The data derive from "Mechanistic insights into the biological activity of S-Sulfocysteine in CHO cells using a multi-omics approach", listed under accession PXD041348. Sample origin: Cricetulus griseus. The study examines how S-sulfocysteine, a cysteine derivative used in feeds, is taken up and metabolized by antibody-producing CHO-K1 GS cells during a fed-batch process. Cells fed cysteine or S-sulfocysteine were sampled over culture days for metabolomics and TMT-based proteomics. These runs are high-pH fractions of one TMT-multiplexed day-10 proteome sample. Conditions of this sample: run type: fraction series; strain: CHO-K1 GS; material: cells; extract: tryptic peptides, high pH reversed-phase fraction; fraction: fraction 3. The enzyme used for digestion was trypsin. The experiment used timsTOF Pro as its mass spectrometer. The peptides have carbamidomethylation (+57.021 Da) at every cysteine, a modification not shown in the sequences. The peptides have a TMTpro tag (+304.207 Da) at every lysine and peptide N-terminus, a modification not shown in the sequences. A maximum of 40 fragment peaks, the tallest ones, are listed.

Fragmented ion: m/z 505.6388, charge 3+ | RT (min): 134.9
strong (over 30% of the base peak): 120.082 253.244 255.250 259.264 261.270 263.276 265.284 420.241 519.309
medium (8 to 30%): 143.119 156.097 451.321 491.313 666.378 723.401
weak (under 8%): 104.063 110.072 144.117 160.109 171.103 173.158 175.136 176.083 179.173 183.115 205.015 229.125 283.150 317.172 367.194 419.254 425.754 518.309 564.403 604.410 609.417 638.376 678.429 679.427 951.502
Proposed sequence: DVFGLDLK
Posterior probability: 0.99
Mods: only the fixed ones | Molecular formula: C58[13C]14H117N11[15N]4O19 | Neutral mass: 1513.895 Da | Stretches of unproven order: none
Peak identities: 120.082 immonium F; 420.241 b1; 451.321 y1; 491.313 a2; 519.309 b2; 564.403 y2; 638.376 a3; 666.378 b3; 679.427 y3; 723.401 b4; 951.502 b6